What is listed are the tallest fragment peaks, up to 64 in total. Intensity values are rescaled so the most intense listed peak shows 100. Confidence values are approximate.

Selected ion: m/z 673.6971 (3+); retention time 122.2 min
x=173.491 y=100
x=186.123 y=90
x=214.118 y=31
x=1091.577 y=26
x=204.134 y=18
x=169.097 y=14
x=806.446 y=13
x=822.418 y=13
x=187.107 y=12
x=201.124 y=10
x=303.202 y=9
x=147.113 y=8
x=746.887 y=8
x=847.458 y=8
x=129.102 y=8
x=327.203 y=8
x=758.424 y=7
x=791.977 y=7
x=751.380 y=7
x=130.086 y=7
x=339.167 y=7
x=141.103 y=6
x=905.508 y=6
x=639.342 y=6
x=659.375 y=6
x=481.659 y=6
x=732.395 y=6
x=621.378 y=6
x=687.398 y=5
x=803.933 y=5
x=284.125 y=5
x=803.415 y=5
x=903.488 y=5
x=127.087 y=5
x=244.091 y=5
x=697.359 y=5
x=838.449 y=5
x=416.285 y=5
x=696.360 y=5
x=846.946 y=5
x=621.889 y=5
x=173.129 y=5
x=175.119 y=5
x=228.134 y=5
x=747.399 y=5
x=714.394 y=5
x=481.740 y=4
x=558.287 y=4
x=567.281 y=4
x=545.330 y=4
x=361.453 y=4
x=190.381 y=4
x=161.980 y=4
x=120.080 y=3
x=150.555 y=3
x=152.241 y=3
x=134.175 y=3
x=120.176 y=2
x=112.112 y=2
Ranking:
1. NVLSLTNK[Carboxymethyl]GEVFNELVGK [medium]
Precursor neutral mass: 2018.069 Da
Marked peaks:
- a2+, 186.123
- b2+, 214.118
- y10+, 1091.577
- y2+, 204.134
- y7+, 806.446
- y2-NH3+, 187.107
- internal-LS, 201.124
- y3+, 303.202
- y1+, 147.113
- y13++, 746.887
- y1-H2O+, 129.102
- b3+, 327.203
- y1-NH3+, 130.086
- y8+, 905.508
- y11++, 639.342
- y6+, 659.375
- y16++, 903.488
- internal-NE, 244.091
- y4+, 416.285
- y12++, 696.360
- y15++, 846.946
- internal-LS-CO, 173.129
- y5+, 545.330
- Imm-F, 120.080

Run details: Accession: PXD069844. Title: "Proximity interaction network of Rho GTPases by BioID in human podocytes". Species sampled: Homo sapiens. Peptides were generated by digestion with trypsin. Acquired on Orbitrap Fusion.